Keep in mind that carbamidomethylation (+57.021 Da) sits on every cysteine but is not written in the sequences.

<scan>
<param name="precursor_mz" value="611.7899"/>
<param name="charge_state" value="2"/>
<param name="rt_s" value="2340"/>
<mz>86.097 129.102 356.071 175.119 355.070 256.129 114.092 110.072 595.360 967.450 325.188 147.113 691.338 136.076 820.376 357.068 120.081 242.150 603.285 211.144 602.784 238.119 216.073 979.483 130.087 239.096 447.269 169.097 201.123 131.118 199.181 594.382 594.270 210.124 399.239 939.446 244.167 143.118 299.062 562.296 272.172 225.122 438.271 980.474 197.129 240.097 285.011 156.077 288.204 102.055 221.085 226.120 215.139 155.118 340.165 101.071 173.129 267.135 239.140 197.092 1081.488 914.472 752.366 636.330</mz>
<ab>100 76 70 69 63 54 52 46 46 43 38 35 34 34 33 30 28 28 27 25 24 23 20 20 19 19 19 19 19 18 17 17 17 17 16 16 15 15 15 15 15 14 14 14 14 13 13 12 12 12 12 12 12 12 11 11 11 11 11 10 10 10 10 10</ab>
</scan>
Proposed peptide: (ac)-VNFEEDSRGK - moderate
Observed mass: 1221.565 Da
Peak labels: 147.113 -> y1 | 447.269 -> y4 | 562.296 -> y5 | 691.338 -> y6 | 820.376 -> y7 | 967.450 -> y8 | 1081.488 -> y9 | 256.129 -> b2 | 129.102 -> y1-H2O | 130.087 -> y1-NH3 | 238.119 -> b2-H2O | 114.092 -> a1 | 602.784 -> prec-H2O 2+ | 102.055 -> imm(E) | 120.081 -> imm(F) | 603.285 -> prec-H2O 2+ isotope

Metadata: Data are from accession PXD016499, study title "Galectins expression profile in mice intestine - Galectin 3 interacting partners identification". Biological source: Mus musculus. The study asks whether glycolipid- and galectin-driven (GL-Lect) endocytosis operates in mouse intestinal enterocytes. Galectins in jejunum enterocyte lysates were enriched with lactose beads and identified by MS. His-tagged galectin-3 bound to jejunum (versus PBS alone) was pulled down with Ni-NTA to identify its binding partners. Sample details: strain: C57BL/6; material: jejunum enterocytes. Enzyme: trypsin. Fragmented by HCD.